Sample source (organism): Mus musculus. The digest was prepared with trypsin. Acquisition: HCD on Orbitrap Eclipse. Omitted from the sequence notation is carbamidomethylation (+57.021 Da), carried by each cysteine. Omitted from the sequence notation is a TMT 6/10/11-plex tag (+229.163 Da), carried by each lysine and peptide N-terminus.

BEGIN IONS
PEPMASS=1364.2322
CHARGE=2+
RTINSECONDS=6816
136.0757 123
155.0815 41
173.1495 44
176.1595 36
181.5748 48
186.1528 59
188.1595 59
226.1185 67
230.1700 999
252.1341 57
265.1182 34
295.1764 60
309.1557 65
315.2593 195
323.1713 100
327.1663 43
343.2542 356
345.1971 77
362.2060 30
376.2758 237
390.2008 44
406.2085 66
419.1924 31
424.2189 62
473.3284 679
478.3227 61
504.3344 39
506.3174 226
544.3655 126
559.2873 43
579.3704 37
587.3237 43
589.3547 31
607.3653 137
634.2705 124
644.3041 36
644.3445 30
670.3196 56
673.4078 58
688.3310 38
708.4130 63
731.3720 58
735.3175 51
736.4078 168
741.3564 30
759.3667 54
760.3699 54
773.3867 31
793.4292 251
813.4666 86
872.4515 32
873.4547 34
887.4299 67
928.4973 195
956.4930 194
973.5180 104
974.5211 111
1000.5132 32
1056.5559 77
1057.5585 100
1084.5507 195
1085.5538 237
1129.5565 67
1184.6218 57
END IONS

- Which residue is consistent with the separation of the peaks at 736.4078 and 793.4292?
  The peaks are 57.0214 apart, matching glycine (G) with residue mass 57.0215.

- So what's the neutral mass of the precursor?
  (m/z − 1.00728) × 2 = 2726.450 Da.

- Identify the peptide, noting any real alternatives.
  LYTEGYQVPPGATYTAIEAPK, probability 99%

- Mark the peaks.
  imm. Y: 136.0757
int PG: 155.0815
int PGA: 226.1185
tag ion: 230.1700
int PPG: 252.1341
int YT: 265.1182
a1: 315.2593
int PPGA: 323.1713
int PGAT: 327.1663
b1: 343.2542
y1: 376.2758
int PPGAT: 424.2189
y2: 473.3284
a2: 478.3227
b2: 506.3174
y3: 544.3655
a3: 579.3704
b3-H2O: 589.3547
b3: 607.3653
y4: 673.4078
a4: 708.4130
b4: 736.4078
b5: 793.4292
a6: 928.4973
b6: 956.4930
a7: 1056.5559
a7+i: 1057.5585
b7: 1084.5507
b7+i: 1085.5538

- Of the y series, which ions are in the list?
  y1, y2, y3 and y4.

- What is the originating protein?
  NADH dehydrogenase [ubiquinone] iron-sulfur protein 2, mitochondrial (Ndufs2, Q91WD5), residues 384 to 404.

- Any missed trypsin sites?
  None.

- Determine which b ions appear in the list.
  b1, b2, b3, b4, b5, b6 and b7.